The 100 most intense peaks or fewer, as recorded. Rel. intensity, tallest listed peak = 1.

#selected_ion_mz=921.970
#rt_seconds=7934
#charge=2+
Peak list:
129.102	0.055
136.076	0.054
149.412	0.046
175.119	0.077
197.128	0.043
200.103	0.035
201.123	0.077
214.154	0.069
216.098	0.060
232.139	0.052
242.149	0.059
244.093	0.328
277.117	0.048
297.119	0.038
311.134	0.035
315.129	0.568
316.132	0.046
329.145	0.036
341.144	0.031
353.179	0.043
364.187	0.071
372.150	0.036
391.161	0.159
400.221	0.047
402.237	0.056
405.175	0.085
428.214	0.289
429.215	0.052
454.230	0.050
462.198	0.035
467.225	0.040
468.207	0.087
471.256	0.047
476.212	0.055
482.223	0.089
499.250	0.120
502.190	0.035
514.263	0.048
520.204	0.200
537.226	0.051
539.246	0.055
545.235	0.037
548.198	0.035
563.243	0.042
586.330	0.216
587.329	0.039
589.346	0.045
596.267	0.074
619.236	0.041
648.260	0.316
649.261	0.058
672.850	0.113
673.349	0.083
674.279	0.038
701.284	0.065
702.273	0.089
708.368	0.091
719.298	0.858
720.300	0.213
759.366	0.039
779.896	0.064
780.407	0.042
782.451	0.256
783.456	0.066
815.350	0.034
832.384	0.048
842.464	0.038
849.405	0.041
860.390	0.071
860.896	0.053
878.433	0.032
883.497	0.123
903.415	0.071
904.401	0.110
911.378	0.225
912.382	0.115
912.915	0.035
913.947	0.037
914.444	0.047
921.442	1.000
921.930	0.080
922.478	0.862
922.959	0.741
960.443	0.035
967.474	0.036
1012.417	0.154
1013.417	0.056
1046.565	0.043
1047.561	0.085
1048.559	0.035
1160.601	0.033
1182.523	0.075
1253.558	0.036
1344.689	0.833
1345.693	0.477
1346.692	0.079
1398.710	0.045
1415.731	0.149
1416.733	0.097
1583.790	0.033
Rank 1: (cam)-GEALAPSNYTPVPSAVGR
Estimated confidence: 40%
Competing matches: GE(cam)ALAPSNYTPVPSAVGR (30%)
Peak annotations for the leading candidate: 1344.689 = y13, 315.129 = b3, 1345.693 = y13 isotope, 244.093 = b2, 428.214 = b4, 782.451 = y8, 586.330 = y6, 1415.731 = y14, 883.497 = y9, 499.250 = b5, 672.850 = y13^2, 1416.733 = y14 isotope, 708.368 = y14^2, 673.349 = y13^2 isotope, 1346.692 = y13 2nd isotope, 175.119 = y1, 783.456 = y8 isotope, 216.098 = a2, 476.212 = int(NYTP), 136.076 = immonium Y, 232.139 = y2, 429.215 = b4 isotope, 400.221 = a4, 471.256 = a5, 316.132 = b3 isotope, 1398.710 = y14-NH3, 1046.565 = y10, 197.128 = int(PV), 563.243 = int(PSNYT), 587.329 = y6 isotope, 297.119 = b3-H2O, 462.198 = int(PSNY), 960.443 = b9, 1160.601 = y11

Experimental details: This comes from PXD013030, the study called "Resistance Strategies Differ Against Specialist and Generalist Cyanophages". Sample details: organism: Synechococcus; treatment: cyanophage infection. The digest was prepared with trypsin. MS2 spectra: HCD, acquired on Q Exactive.